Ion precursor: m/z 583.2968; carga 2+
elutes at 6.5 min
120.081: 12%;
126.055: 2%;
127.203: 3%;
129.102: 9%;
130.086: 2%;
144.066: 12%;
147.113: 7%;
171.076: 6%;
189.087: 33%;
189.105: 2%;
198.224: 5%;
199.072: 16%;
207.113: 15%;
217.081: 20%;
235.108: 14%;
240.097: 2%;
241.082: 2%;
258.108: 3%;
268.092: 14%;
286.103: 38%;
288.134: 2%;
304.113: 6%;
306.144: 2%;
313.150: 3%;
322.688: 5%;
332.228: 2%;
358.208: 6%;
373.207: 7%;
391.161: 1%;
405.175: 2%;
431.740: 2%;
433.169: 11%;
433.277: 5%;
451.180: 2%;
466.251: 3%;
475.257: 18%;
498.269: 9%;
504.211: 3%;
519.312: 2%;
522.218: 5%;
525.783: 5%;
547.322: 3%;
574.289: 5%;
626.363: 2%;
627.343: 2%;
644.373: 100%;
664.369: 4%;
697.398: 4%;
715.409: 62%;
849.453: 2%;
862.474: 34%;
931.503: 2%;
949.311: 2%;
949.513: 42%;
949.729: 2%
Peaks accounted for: 147.113 y1 +K, 332.228 y3 +GK, 433.277 y4 +T, 547.322 y5 +N, 644.373 y6 +P, 322.688 y6^2, 715.409 y7 +A, 358.208 y7^2, 862.474 y8 +F, 431.740 y8^2, 949.513 y9 +S, 475.257 y9^2, 525.783 y10^2 +T, 217.081 b2 +DT, 304.113 b3 +S, 451.180 b4 +F, 522.218 b5 +A, 129.102 y1-18, 130.086 y1-17, 626.363 y6-18, 627.343 y6-17, 697.398 y7-18, 931.503 y9-18, 466.251 y9-18^2, 199.072 b2-18, 286.103 b3-18, 433.169 b4-18, 504.211 b5-18, 189.087 a2, 574.289 precursor-18^2, 207.113 int. SF-28, 235.108 int. SF, 288.134 int. SFA-18, 306.144 int. SFA, 313.150 int. PNT, 498.269 int. PNTGK, 120.081 F immonium
Hits:
#1 DTSFAPNTGKK (firm)
Monoisotopic mass: 1164.5775 Da; Bond coverage: 9 of 10; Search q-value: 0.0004; Source protein: Voltage-dependent anion-selective channel protein 2 (VDAC2, A0A2B4RHR9); Residues: 117-127; Taxon: Stylophora pistillata; Measured neutral mass: 1164.579 Da

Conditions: The proteins had been digested by trypsin. Ion dissociation was performed by HCD.